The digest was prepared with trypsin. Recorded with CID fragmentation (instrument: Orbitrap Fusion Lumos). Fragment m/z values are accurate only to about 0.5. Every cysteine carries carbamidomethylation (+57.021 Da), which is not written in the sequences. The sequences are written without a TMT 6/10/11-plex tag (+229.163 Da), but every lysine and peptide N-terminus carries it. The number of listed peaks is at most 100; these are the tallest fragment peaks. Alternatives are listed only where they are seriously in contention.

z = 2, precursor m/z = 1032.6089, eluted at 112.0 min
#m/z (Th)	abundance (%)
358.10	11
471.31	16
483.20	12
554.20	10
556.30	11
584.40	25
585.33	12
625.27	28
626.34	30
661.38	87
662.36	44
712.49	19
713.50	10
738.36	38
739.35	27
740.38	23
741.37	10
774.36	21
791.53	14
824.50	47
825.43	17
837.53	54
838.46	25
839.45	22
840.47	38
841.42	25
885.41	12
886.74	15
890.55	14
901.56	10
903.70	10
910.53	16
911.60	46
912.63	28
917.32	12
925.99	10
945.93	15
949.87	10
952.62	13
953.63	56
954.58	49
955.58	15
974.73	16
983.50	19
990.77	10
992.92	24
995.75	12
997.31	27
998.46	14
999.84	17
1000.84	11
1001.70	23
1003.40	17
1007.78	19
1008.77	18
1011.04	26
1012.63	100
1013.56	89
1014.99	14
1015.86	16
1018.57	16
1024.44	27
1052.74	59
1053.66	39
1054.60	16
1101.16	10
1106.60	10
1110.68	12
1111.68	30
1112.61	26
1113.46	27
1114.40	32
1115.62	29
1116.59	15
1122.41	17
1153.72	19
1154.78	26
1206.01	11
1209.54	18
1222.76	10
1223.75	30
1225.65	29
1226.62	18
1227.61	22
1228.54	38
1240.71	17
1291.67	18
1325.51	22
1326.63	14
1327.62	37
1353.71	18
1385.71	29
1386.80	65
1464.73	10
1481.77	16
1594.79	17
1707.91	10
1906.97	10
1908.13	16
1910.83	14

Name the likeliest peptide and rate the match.
QLLQQLVTSYPSTK, 99%

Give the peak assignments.
471.31 b2+; 556.30 y8++ or a3+; 584.40 b3+; 585.33 b3+ 13C; 661.38 y4+; 662.36 y4+ 13C; 712.49 b4+; 713.50 b4+ 13C; 824.50 y5+; 825.43 y5+ 13C; 840.47 b5+; 841.42 b5+ 13C; 911.60 y6+; 912.63 y6+ 13C; 953.63 b6+; 1012.63 y7+; 1052.74 b7+; 1053.66 b7+ 13C; 1111.68 y8+; 1112.61 y8+ 13C; 1153.72 b8+; 1222.76 b9-H2O+; 1223.75 b9-NH3+; 1240.71 b9+; 1386.80 b10-NH3+